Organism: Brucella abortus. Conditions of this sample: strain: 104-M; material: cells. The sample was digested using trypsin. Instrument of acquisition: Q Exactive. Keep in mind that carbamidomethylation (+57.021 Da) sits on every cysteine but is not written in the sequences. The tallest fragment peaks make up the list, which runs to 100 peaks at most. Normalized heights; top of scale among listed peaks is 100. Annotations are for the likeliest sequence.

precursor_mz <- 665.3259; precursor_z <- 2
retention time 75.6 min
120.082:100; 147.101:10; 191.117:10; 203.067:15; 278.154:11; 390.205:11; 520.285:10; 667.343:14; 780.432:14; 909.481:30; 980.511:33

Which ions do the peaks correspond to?
278.154 [y(2)] | 520.285 [y(4)] | 667.343 [y(5)] | 780.432 [y(6)] | 909.481 [y(7)] | 980.511 [y(8)] | 203.067 [b(2)] | 390.205 [int ELF] | 120.082 [immonium F]

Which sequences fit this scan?
SDFAELFEIMK
Probability: 99%